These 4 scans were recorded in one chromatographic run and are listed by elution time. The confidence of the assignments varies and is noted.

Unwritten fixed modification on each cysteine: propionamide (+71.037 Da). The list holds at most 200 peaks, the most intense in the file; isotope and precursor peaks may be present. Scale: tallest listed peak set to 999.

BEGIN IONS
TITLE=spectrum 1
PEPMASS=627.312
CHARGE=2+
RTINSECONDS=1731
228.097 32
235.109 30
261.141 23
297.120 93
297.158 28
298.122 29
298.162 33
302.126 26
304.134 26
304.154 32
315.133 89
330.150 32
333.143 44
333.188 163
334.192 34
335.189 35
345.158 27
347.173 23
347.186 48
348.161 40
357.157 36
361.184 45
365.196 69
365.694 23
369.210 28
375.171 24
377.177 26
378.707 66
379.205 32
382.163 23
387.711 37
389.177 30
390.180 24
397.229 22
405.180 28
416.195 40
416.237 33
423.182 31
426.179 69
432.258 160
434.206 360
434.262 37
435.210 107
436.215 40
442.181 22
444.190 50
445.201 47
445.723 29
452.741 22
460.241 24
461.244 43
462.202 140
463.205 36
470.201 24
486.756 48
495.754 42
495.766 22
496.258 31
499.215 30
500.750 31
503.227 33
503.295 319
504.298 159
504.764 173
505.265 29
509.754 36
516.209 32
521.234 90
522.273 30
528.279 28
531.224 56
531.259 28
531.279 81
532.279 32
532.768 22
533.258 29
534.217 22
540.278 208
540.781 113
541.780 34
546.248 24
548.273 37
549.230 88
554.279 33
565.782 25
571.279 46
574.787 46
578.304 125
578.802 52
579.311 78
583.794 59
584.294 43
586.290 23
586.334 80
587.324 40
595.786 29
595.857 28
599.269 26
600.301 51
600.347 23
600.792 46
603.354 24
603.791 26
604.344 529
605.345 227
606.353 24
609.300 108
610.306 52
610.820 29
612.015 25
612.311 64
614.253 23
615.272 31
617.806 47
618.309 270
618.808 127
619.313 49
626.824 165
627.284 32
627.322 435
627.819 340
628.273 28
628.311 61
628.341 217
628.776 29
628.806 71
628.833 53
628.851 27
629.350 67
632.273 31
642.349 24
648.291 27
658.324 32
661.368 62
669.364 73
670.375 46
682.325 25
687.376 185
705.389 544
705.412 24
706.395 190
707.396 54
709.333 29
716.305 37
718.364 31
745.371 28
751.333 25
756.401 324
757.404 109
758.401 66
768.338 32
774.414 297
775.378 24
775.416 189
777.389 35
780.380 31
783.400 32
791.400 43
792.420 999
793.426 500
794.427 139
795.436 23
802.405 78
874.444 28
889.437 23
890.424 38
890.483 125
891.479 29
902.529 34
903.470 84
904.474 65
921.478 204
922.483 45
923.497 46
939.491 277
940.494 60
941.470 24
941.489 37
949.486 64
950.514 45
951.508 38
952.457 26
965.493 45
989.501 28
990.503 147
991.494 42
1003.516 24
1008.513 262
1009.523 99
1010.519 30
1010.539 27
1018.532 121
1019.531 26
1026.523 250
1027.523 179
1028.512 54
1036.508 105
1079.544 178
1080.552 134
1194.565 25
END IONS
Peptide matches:
1. SSAS[Dehydrated]FSTTAVSAR (confidence 0.60)
2. SSASFS[Dehydrated]TTAVSAR (confidence 0.15)
Same sequence; the site is what is uncertain.
Matched peaks (first sequence): b3-H2O = 228.097 | int FS = 235.109 | b4-H2O = 297.120 | b4-H2O iso1 = 298.122 | b4 = 315.133 | y3 = 333.188 | y3 iso1 = 334.192 | y8-H2O^2+ = 387.711 | int S[Dehydrated]FST = 405.180 | y4 = 432.258 | a5 = 434.206 | a5 iso1 = 435.210 | a5 iso2 = 436.215 | b5-H2O = 444.190 | y9-H2O^2+ = 461.244 | b5 = 462.202 | b5 iso1 = 463.205 | y10-H2O^2+ = 495.754 | y10-H2O^2+ iso1 = 496.258 | y5 = 503.295 | y5 iso1 = 504.298 | y10^2+ = 504.764 | y10^2+ iso1 = 505.265 | a6 = 521.234 | b6-H2O = 531.224 | y11-H2O^2+ = 531.279 | y11^2+ = 540.278 | y11^2+ iso1 = 540.781 | b6 = 549.230 | y12-H2O^2+ = 574.787 | y12^2+ = 583.794 | y12^2+ iso1 = 584.294 | y6-H2O = 586.334 | y6 = 604.344 | y6 iso1 = 605.345 | y6 iso2 = 606.353 | prec-H2O^2+ = 618.309 | prec-H2O^2+ iso1 = 618.808 | prec-H2O^2+ iso2 = 619.313 | b7-H2O = 632.273 | y7-H2O = 687.376 | y7 = 705.389 | y7 iso1 = 706.395 | y7 iso2 = 707.396 | b8 = 751.333 | y8-H2O = 774.414 | y8-H2O iso1 = 775.416 | y8 = 792.420 | y8 iso1 = 793.426 | y8 iso2 = 794.427 | y8 iso3 = 795.436 | y9-H2O = 921.478 | y9-H2O iso1 = 922.483 | y9 = 939.491 | y9 iso1 = 940.494 | y9 iso2 = 941.489 | y10-H2O = 990.503 | y10 = 1008.513 | y10 iso1 = 1009.523 | y10 iso2 = 1010.519 | y11 = 1079.544 | y11 iso1 = 1080.552

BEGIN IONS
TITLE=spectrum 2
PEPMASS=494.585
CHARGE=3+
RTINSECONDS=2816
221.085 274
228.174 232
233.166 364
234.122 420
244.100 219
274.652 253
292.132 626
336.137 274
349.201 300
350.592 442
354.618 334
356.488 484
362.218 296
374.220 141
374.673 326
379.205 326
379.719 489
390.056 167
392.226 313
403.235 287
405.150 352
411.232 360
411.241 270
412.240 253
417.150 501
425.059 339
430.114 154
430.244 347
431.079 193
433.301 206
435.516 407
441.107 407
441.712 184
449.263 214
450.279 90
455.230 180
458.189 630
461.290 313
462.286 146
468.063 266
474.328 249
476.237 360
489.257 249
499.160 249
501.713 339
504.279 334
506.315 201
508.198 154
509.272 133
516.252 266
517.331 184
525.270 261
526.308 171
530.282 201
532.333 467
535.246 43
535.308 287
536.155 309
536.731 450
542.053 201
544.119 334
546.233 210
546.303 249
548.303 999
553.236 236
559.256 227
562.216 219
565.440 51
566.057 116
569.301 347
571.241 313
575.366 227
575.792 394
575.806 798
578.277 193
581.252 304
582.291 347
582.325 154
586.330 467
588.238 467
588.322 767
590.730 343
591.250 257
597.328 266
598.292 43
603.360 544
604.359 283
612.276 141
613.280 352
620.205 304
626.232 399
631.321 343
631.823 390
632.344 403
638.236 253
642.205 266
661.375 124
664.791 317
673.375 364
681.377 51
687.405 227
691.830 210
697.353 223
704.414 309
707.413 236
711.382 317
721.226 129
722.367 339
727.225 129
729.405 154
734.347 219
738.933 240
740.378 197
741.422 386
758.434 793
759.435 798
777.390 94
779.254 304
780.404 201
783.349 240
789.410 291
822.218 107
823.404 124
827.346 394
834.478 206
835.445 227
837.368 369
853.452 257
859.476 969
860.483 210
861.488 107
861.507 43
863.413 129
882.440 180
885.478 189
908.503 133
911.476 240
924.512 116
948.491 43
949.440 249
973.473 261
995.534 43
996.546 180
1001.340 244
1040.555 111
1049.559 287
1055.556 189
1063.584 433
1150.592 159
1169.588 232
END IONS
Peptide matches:
1. TTESGFTPLHIAAH (confidence 0.60)
Matched peaks: y5^2+ = 274.652 | y7^2+ = 379.719 | y4 = 411.232 | y8^2+ = 430.244 | b5-H2O = 458.189 | y5 = 548.303 | y11^2+ = 575.806 | y12-H2O^2+ = 631.321 | y12-H2O^2+ iso1 = 631.823 | y6 = 661.375 | y7 = 758.434 | y8 = 859.476 | y8 iso1 = 860.483 | y8 iso2 = 861.488 | y10 = 1063.584 | y11 = 1150.592

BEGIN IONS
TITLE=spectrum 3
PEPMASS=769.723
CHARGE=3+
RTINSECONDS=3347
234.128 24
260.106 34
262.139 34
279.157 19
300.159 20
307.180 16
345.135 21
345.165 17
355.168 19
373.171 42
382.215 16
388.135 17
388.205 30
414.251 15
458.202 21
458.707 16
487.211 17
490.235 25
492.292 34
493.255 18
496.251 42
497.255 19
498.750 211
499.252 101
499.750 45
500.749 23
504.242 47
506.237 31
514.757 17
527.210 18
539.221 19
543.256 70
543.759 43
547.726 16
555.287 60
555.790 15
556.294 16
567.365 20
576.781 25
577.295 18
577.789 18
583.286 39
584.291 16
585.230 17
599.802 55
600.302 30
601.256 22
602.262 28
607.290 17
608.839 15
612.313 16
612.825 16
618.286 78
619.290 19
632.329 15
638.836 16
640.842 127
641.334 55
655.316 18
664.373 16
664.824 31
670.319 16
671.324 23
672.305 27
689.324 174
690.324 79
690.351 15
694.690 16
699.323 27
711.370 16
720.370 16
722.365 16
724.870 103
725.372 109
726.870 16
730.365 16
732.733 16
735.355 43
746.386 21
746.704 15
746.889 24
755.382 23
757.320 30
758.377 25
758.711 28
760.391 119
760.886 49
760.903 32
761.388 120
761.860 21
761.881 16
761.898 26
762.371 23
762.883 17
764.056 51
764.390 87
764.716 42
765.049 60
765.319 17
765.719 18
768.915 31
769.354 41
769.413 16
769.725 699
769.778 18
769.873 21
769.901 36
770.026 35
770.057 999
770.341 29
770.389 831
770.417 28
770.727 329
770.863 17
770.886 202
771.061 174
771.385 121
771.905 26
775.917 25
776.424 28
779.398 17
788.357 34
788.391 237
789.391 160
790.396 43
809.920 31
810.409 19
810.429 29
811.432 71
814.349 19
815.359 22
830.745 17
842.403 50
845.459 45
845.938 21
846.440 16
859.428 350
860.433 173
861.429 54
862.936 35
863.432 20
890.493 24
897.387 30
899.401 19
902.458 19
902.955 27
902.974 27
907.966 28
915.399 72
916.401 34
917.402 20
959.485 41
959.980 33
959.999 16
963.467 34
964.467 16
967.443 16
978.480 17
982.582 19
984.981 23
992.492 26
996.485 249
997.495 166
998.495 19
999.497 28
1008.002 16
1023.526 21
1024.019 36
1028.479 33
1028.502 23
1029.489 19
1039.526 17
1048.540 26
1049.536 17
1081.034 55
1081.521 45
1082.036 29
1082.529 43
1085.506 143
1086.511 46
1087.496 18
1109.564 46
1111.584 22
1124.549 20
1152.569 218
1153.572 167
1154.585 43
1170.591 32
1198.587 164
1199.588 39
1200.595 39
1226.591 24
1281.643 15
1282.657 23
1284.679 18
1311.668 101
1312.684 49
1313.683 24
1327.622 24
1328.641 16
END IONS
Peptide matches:
1. QT[Dehydrated]IGNSCGTIGLIHAVANNQDK (confidence 0.70)
2. QTIGNS[Dehydrated]CGTIGLIHAVANNQDK (confidence 0.15)
Same sequence; the site is what is uncertain.
Matched peaks (first sequence): y2 = 262.139 | b3-H2O = 307.180 | y6^2+ = 345.165 | y3-NH3 = 373.171 | b4 = 382.215 | y4-NH3 = 487.211 | y9-NH3^2+ = 490.235 | b5 = 496.251 | b5 iso1 = 497.255 | y9^2+ = 498.750 | y9^2+ iso1 = 499.252 | y9^2+ iso2 = 499.750 | y4 = 504.242 | y10^2+ = 555.287 | y10^2+ iso1 = 555.790 | y10^2+ iso2 = 556.294 | b6 = 583.286 | b6 iso1 = 584.291 | y5-NH3 = 601.256 | y5 = 618.286 | y5 iso1 = 619.290 | y6-NH3 = 672.305 | y6 = 689.324 | y6 iso1 = 690.324 | b14^2+ = 724.870 | b14^2+ iso1 = 725.372 | b7 = 757.320 | b15^2+ = 760.391 | b15^2+ iso1 = 760.886 | prec-NH3^3+ = 764.056 | prec-NH3^3+ iso1 = 764.390 | prec^3+ = 769.725 | y15^2+ = 775.917 | y15^2+ iso1 = 776.424 | y7 = 788.391 | y7 iso1 = 789.391 | y7 iso2 = 790.396 | b16^2+ = 809.920 | b16^2+ iso1 = 810.429 | b8 = 814.349 | y8-NH3 = 842.403 | y8 = 859.428 | y8 iso1 = 860.433 | y8 iso2 = 861.429 | y16^2+ = 862.936 | y16^2+ iso1 = 863.432 | b9-H2O = 897.387 | b18^2+ = 902.458 | b18^2+ iso1 = 902.955 | b9 = 915.399 | b9 iso1 = 916.401 | b9 iso2 = 917.402 | b19^2+ = 959.485 | b19^2+ iso1 = 959.980 | y18^2+ = 963.467 | y9-H2O = 978.480 | y9 = 996.485 | y9 iso1 = 997.495 | y9 iso2 = 998.495 | b20^2+ = 1023.526 | b20^2+ iso1 = 1024.019 | b10 = 1028.479 | b10 iso1 = 1029.489 | y20-H2O^2+ = 1039.526 | y20^2+ = 1048.540 | b21^2+ = 1081.034 | y21-NH3^2+ = 1081.521 | b11 = 1085.506 | b11 iso1 = 1086.511 | y10 = 1109.564 | a12 = 1170.591 | b12 = 1198.587 | b12 iso1 = 1199.588 | b12 iso2 = 1200.595 | b13 = 1311.668

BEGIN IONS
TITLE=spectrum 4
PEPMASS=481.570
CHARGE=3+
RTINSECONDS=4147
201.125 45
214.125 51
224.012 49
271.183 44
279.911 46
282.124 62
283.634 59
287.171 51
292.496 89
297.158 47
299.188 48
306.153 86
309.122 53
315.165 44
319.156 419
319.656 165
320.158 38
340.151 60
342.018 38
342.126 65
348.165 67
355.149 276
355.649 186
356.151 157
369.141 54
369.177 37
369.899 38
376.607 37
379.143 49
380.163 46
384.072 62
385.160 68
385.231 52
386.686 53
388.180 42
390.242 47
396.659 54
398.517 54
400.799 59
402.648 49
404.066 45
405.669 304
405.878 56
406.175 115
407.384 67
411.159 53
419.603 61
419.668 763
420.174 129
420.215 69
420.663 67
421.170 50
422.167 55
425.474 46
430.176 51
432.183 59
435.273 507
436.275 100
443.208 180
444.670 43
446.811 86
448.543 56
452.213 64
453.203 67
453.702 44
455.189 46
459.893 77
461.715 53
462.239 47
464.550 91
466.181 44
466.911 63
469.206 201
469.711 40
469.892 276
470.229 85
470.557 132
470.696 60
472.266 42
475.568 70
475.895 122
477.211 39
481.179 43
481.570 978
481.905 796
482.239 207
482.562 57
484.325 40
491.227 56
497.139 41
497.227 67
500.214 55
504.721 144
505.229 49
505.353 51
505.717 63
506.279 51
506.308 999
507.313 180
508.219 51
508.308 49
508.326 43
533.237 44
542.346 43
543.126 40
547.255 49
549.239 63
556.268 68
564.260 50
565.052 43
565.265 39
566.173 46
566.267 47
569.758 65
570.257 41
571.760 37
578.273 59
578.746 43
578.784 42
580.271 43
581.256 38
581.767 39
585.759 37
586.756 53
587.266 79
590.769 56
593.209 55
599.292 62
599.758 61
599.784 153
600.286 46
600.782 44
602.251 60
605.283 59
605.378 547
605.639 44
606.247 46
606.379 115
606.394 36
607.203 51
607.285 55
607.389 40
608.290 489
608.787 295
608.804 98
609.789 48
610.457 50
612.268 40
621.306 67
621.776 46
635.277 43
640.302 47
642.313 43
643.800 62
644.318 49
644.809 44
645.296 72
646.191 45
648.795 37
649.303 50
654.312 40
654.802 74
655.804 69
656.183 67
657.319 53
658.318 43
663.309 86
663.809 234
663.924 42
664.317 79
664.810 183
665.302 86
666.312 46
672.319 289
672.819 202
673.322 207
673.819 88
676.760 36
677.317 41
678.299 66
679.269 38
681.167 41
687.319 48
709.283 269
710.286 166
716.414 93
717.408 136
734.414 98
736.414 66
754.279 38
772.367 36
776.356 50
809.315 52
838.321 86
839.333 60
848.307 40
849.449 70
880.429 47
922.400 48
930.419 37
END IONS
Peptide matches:
1. VQSLQDEVAFLR, carrying a calcium ion in place of two protons (+37.947 Da) at an undetermined site (confidence 0.90)
Matched peaks: a3 = 287.171 | b3-H2O = 297.158 | b3 = 315.165 | y3 = 435.273 | y3 iso1 = 436.275 | prec-H2O^3+ = 475.568 | prec-NH3^3+ = 475.895 | prec^3+ = 481.570 | prec^3+ iso1 = 481.905 | prec^3+ iso2 = 482.239 | y4 = 506.308 | y4 iso1 = 507.313 | y9-NH3^2+ = 556.268 | y10-H2O^2+ = 599.292 | y10-NH3^2+ = 599.784 | y10-NH3^2+ iso1 = 600.286 | y10-NH3^2+ iso2 = 600.782 | y5 = 605.378 | y5 iso1 = 606.379 | y10^2+ = 608.290 | y10^2+ iso1 = 608.787 | y11-H2O^2+ = 663.309 | y11-NH3^2+ = 663.809 | y11^2+ = 672.319 | y11^2+ iso1 = 672.819 | y11^2+ iso2 = 673.322 | y11^2+ iso3 = 673.819 | b6 = 709.283 | b6 iso1 = 710.286 | y6-H2O = 716.414 | y6 = 734.414 | b7 = 838.321

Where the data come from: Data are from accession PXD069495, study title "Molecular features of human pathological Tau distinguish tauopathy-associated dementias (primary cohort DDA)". Sample species: Homo sapiens. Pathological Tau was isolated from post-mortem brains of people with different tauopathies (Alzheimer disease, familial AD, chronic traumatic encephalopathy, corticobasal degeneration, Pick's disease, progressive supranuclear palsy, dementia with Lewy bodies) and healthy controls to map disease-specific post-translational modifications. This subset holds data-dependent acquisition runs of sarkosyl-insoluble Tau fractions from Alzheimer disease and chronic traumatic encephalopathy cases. The sample: material: cerebral cortex; clinical group: chronic traumatic encephalopathy; extract: sarkosyl-insoluble fraction. Proteins were subjected to digestion with trypsin. Spectrometer: timsTOF Pro.